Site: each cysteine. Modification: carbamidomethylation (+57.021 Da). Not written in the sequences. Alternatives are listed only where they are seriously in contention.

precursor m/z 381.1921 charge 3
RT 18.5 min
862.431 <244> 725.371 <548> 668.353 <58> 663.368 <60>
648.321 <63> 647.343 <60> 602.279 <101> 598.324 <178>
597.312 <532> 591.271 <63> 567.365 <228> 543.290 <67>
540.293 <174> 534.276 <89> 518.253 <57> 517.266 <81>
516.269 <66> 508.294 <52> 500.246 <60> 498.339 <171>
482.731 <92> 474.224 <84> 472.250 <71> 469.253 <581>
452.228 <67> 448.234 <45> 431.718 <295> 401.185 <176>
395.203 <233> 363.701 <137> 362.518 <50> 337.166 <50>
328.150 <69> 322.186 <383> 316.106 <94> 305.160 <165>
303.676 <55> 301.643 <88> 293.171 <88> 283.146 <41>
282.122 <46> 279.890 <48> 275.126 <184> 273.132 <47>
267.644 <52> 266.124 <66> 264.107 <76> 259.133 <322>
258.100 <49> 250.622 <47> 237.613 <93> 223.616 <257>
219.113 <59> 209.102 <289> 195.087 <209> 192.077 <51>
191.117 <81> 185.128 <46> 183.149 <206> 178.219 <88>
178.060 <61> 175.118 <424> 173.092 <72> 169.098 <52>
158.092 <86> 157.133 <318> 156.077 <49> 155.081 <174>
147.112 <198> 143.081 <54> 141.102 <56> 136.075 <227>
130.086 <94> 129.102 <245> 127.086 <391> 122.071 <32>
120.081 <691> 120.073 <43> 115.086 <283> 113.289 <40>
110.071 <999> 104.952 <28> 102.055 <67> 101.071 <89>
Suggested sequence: AAHHGAGAFFR (confident)
Mods: none; Formula: C52H72N18O12; Precursor error: -2.8 ppm; Explained intensity: 56%; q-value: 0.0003; Specificity: one end was not made by the enzyme
Fragment matches:
175.118,y1
322.186,y2
469.253,y3
540.293,y4
597.312,y5
668.353,y6
725.371,y7
862.431,y8
431.718,y8++
500.246,y9++
143.081,b2
209.102,b4++
474.224,b5
237.613,b5++
273.132,b6++
602.279,b7
301.643,b7++
337.166,b8++
158.092,y1-NH3
305.160,y2-NH3
452.228,y3-NH3
115.086,a2
191.117,internal AF-CO
195.087,internal HG
219.113,internal AF
266.124,internal HGA
275.126,internal HH
110.071,imm H
120.081,imm F
598.324,y5 13C

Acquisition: Sample conditions: run type: standard; material: synthetic tryptic peptide pool. The peptide ions were fragmented by HCD; the mass spectrometer was Orbitrap Fusion ETD. Sample: chemically synthesised peptides.